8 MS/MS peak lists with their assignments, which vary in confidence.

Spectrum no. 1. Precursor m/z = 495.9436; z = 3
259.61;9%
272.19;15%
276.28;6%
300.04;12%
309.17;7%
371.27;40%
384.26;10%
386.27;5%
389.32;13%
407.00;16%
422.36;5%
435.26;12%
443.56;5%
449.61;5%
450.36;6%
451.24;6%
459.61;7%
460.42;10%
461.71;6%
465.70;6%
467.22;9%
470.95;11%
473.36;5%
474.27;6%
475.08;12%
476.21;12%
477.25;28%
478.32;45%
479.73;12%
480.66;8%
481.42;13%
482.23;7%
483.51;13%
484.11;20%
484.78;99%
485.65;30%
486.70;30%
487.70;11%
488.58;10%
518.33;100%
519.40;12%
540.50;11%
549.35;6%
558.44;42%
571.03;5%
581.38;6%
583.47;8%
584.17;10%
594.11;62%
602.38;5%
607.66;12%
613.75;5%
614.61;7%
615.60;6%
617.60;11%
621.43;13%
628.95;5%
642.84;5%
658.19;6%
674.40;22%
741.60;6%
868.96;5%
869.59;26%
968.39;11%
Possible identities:
1) (cam)-NQALKEAGVFVPR - 0.80
Precursor neutral mass: 1484.809 Da
Fragment annotation: 272.19 y2, 300.04 b2, 309.17 y5++, 371.27 y3, 407.00 b7++, 435.26 b8++, 467.22 b4-NH3, 484.78 b9++, 518.33 y4, 519.40 y4 isotope, 558.44 b10++ or y10++, 594.11 y11++, 674.40 y6, 869.59 b8, 968.39 b9

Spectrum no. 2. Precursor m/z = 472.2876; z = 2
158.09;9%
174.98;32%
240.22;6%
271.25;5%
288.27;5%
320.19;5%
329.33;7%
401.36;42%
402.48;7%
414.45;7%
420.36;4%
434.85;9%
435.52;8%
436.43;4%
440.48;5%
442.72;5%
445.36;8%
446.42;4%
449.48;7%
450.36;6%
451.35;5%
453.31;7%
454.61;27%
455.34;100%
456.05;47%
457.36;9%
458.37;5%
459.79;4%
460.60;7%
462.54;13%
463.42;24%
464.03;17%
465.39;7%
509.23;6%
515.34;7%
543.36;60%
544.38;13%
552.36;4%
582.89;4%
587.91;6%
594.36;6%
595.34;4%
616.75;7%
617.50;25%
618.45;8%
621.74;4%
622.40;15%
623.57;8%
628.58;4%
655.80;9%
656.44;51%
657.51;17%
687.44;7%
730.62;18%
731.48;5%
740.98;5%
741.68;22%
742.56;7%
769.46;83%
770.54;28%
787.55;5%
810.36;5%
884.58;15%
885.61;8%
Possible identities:
1) (cam)-RLSELLR - 0.55
Precursor neutral mass: 942.561 Da
Fragment annotation: 158.09 y1-NH3, 174.98 y1, 271.25 y2-NH3, 288.27 y2, 401.36 y3, 402.48 y3 isotope, 414.45 b3, 463.42 prec-H2O++, 543.36 b4, 544.38 b4 isotope, 617.50 y5, 618.45 y5 isotope, 656.44 b5, 657.51 b5 isotope, 730.62 y6, 731.48 y6 isotope, 769.46 b6, 770.54 b6 isotope

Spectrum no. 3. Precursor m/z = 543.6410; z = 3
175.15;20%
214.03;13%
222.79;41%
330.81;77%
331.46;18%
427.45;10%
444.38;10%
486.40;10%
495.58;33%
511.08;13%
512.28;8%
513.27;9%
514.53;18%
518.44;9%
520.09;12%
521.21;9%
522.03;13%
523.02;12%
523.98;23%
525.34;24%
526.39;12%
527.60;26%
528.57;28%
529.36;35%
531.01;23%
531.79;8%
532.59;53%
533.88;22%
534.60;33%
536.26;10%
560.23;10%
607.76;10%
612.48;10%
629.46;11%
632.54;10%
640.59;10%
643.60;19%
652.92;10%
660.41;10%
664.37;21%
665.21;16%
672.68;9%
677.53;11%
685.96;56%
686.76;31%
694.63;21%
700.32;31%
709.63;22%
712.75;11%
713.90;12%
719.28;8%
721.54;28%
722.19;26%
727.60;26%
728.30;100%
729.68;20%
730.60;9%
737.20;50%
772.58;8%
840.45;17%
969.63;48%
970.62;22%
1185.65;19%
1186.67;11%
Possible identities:
1) (cam)-LAIRESIESEIRR - 0.85
Precursor neutral mass: 1627.901 Da
Fragment annotation: 175.15 y1, 222.79 y3++, 330.81 y8+++ or y5++, 331.46 y2, 444.38 y3, 495.58 y8++, 520.09 b9-H2O++, 560.23 y9++, 612.48 a5, 640.59 b5, 660.41 y5, 694.63 y11++, 727.60 b6, 728.30 b12++, 840.45 b7, 969.63 b8, 970.62 b8 isotope, 1185.65 b10, 1186.67 b10 isotope

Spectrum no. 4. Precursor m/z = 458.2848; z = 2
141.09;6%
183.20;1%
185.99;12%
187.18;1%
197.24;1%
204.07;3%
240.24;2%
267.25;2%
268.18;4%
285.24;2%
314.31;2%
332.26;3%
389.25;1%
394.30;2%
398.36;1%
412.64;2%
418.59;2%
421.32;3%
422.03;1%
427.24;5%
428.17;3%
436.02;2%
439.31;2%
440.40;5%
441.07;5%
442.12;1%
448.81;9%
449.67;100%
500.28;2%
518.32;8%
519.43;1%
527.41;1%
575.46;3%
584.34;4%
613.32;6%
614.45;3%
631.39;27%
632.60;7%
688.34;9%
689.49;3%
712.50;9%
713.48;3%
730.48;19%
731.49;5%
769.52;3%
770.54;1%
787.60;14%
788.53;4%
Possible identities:
1) (cam)-KVLGEKGK - 0.70
Precursor neutral mass: 914.555 Da
Fragment annotation: 204.07 y2, 268.18 b2-NH3, 285.24 b2, 332.26 y3, 449.67 prec-H2O++, 518.32 y5, 519.43 y5 isotope, 584.34 b5, 613.32 y6-H2O, 631.39 y6, 712.50 b6, 730.48 y7, 731.49 y7 isotope, 769.52 b7, 770.54 b7 isotope

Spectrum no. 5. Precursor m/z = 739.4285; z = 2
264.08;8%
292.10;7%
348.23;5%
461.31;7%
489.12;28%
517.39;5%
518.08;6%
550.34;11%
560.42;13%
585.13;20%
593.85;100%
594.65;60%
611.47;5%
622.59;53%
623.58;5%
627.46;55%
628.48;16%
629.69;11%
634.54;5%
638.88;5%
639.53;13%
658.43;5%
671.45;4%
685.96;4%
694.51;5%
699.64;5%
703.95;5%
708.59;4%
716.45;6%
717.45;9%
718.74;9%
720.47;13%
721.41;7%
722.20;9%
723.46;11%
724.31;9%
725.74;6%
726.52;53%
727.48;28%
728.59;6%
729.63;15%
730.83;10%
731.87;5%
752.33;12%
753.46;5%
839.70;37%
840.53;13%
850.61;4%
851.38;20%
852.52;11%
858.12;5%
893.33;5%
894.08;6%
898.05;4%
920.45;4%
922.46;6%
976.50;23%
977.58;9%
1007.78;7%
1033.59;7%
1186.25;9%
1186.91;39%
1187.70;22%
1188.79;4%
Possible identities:
1) (cam)-YAPLHLVPLIER - 0.80
Precursor neutral mass: 1476.842 Da
Fragment annotation: 264.08 a2, 292.10 b2, 489.12 y8++, 585.13 y10-H2O++, 593.85 y10++, 611.47 a5, 627.46 y5, 628.48 y5 isotope, 639.53 b5, 708.59 y6-H2O, 726.52 y6, 727.48 y6 isotope, 752.33 b6, 753.46 b6 isotope, 839.70 y7, 840.53 y7 isotope, 851.38 b7, 852.52 b7 isotope, 976.50 y8, 977.58 y8 isotope, 1033.59 a9, 1186.91 y10

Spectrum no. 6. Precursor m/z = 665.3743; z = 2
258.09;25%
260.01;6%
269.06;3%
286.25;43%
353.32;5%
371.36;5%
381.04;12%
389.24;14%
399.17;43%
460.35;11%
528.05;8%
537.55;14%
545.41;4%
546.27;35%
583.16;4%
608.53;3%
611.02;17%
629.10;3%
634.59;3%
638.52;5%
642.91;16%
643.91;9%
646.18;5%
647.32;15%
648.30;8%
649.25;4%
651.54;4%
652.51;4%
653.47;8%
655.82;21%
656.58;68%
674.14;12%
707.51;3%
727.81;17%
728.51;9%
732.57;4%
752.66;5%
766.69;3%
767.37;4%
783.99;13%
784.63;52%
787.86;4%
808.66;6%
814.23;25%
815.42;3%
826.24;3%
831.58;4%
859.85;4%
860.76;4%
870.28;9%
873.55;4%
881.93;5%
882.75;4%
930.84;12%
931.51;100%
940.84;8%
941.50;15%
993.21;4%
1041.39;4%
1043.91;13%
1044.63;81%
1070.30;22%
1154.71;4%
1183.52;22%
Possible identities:
1) (cam)-DLLFQPVAELK - 0.75
Precursor neutral mass: 1328.734 Da
Fragment annotation: 258.09 a2, 260.01 y2, 286.25 b2, 381.04 b3-H2O, 389.24 y3, 399.17 b3, 460.35 y4, 546.27 b4, 638.52 y6-H2O, 674.14 b5, 767.37 y7-NH3, 784.63 y7, 870.28 b7, 931.51 y8, 941.50 b8, 1044.63 y9, 1070.30 b9, 1183.52 b10

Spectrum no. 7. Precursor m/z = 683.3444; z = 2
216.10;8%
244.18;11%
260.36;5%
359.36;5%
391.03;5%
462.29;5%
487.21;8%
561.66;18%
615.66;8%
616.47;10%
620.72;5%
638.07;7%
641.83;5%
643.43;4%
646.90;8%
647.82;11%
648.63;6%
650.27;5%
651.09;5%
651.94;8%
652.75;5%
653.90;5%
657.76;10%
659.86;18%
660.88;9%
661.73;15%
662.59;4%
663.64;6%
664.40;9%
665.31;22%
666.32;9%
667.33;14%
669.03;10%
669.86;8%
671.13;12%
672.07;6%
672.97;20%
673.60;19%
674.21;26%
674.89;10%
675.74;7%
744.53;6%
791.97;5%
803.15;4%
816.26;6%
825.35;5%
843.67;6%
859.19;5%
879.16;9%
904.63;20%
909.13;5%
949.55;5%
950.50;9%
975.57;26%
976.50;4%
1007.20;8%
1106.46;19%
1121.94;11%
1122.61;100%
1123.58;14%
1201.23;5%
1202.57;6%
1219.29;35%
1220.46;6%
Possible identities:
1) (cam)-SVFAC(cam)QEQVLK - 0.65
Precursor neutral mass: 1364.674 Da
Fragment annotation: 216.10 a2, 244.18 b2, 260.36 y2, 359.36 y3, 462.29 b4, 487.21 y4, 616.47 y5, 674.21 prec-H2O++, 744.53 y6, 879.16 b7, 904.63 y7, 975.57 y8, 976.50 y8 isotope, 1106.46 b9, 1122.61 y9, 1123.58 y9 isotope, 1202.57 b10-NH3, 1219.29 b10, 1220.46 b10 isotope

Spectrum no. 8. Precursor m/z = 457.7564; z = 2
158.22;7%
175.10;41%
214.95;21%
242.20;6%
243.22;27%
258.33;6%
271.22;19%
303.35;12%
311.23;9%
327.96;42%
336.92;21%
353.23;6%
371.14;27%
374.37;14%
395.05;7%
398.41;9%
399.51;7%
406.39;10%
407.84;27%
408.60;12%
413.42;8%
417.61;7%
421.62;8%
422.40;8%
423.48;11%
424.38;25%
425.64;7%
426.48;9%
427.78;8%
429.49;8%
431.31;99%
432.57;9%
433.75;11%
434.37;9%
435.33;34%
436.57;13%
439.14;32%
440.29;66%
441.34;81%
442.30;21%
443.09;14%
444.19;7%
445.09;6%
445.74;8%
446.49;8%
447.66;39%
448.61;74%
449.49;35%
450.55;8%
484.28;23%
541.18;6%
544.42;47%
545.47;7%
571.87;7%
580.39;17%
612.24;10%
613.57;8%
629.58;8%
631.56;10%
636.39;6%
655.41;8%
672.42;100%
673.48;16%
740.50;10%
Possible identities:
1) LEQLGAQR - 0.85
Precursor neutral mass: 913.498 Da
Fragment annotation: 158.22 y1-NH3, 175.10 y1, 243.22 b2, 303.35 y2, 336.92 y6++, 353.23 b3-H2O, 371.14 b3, 374.37 y3, 431.31 y4, 448.61 prec-H2O++, 484.28 b4, 544.42 y5, 545.47 y5 isotope, 655.41 y6-NH3, 672.42 y6, 673.48 y6 isotope, 740.50 b7

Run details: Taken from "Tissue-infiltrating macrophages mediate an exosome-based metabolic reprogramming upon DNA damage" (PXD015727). Source species: Mus musculus. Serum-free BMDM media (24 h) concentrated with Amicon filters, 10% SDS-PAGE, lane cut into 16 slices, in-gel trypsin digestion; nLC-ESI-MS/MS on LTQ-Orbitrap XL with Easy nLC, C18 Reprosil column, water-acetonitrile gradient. Digestion: trypsin. The fragment scans are low resolution (about ±0.5 m/z).